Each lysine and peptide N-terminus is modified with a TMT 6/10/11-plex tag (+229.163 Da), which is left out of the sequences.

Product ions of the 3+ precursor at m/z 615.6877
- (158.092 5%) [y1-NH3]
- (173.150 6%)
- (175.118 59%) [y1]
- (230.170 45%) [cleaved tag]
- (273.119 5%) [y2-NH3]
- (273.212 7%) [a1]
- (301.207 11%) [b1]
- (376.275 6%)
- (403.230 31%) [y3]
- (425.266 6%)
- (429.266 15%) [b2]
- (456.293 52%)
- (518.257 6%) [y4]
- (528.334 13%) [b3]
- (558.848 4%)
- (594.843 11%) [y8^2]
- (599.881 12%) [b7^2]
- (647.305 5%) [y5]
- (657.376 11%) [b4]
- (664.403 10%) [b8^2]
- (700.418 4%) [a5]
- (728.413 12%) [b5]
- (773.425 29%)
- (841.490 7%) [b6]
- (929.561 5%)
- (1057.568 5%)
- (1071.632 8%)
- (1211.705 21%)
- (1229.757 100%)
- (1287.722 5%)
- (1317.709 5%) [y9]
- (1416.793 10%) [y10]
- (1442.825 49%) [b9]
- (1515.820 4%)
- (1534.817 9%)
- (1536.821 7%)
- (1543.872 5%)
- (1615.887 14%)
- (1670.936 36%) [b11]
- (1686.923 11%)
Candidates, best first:
- AQVEALKEDLDR 0.99
Modifications: only the fixed ones
Formula: C74[13C]8H139N19[15N]2O26
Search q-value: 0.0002
Protein's organism: Canis lupus
Order not fixed by the main ion series: L10-D11

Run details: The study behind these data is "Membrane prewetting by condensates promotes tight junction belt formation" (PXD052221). Taxon: Canis lupus familiaris. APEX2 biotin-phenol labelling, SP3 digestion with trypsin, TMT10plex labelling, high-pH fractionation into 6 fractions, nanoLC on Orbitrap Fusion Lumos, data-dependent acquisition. Sample conditions: strain: MDCK-II. The enzyme used for digestion was trypsin. What were the spectra measured on? Orbitrap Fusion Lumos.